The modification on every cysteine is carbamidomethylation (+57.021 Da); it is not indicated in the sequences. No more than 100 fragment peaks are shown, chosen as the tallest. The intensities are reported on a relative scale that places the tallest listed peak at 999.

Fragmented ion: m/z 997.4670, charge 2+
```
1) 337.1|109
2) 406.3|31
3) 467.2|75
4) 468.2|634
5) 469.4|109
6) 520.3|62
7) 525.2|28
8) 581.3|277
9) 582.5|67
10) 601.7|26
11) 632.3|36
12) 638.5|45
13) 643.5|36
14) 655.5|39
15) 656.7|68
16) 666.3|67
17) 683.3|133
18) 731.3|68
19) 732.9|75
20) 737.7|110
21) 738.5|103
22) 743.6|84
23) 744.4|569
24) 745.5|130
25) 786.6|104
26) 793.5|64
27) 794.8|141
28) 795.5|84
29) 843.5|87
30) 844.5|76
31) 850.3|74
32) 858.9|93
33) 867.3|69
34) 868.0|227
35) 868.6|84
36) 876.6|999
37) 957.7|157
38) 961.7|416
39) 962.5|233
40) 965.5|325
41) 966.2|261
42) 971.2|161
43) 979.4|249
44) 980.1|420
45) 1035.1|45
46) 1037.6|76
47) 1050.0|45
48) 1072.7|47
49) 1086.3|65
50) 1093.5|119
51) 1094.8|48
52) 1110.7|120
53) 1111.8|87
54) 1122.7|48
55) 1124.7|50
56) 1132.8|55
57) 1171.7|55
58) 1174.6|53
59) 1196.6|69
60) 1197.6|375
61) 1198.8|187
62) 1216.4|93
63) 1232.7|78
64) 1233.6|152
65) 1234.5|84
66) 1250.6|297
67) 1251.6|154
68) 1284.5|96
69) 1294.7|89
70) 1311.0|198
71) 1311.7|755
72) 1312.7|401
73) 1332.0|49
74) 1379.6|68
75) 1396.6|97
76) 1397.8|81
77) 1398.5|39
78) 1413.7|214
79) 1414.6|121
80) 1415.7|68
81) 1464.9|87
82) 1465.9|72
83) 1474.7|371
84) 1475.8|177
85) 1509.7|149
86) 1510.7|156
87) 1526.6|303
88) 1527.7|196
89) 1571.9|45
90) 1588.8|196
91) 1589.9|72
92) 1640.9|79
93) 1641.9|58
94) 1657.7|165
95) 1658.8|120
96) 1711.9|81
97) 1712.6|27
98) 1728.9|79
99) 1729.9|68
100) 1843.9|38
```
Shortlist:
- LEYNYNSH(+15.99)NVYIMADK(+4.03) [99%]
Monoisotopic mass: 1992.9189 Da
Precursor mass error: +0.3 ppm
Share of listed intensity explained: 63%
Backbone bonds with an ion: 14 of 15
Precursor neutral mass: 1992.919 Da
Assignments: 406.3 b3, 468.2 y4, 469.4 y4 isotope, 520.3 b4, 581.3 y5, 666.3 b5-NH3, 683.3 b5, 744.4 y6, 745.5 y6 isotope, 794.8 y13++, 843.5 y7, 867.3 b7-NH3, 876.6 y14++, 957.7 y8, 1037.6 b8, 1093.5 y9-NH3, 1110.7 y9, 1111.8 y9 isotope, 1197.6 y10, 1198.8 y10 isotope, 1232.7 b10-H2O, 1233.6 b10-NH3, 1234.5 b10-NH3 isotope, 1250.6 b10, 1251.6 b10 isotope, 1294.7 y11-NH3, 1311.7 y11, 1312.7 y11 isotope, 1396.6 b11-NH3, 1397.8 b11-NH3 isotope, 1413.7 b11, 1414.6 b11 isotope, 1474.7 y12, 1475.8 y12 isotope, 1509.7 b12-NH3, 1510.7 b12-NH3 isotope, 1526.6 b12, 1527.7 b12 isotope, 1588.8 y13, 1589.9 y13 isotope, 1640.9 b13-NH3, 1641.9 b13-NH3 isotope, 1657.7 b13, 1658.8 b13 isotope, 1728.9 b14, 1729.9 b14 isotope, 1843.9 b15

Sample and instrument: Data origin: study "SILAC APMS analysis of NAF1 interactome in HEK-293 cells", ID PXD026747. The sample originates from Homo sapiens. Experimental condition: strain: Flp-In T-REx 293; material: cells; time: 3 h induction. The protease used was trypsin. Instrument used: LTQ Orbitrap Elite. Fragment m/z values are accurate only to about 0.5.